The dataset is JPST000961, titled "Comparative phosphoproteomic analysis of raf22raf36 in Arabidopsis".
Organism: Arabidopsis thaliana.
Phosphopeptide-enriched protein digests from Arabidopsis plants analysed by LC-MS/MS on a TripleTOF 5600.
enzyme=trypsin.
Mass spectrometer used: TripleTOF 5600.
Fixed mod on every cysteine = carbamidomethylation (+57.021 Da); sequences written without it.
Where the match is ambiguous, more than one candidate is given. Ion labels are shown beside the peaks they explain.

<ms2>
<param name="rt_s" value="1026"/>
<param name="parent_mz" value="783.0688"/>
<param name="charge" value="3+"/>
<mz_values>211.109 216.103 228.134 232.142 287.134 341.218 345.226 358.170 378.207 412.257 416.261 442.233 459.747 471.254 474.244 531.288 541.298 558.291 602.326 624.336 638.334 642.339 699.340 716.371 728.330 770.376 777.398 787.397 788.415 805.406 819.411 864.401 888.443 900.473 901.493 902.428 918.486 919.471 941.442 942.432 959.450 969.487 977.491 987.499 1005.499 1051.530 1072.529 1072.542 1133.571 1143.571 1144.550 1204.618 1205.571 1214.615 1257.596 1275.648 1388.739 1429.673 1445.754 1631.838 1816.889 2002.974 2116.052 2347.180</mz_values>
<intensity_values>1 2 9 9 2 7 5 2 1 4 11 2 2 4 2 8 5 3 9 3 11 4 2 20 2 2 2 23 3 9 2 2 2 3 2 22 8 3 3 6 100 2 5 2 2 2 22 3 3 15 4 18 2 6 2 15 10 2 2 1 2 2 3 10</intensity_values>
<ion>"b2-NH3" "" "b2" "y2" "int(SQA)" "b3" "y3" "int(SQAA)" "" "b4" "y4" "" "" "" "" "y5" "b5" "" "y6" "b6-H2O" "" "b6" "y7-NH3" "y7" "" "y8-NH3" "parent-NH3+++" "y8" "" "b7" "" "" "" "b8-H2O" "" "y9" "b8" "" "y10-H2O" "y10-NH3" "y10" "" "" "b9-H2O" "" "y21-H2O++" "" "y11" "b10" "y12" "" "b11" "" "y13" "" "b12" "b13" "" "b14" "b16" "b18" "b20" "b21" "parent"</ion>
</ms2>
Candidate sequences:
#1 VQLAETYLSQAALGDANADAIGR [0.99]
Mods: none
Error: +1.3 ppm
Explained intensity: 82%
Cleavages seen: 19 of 22
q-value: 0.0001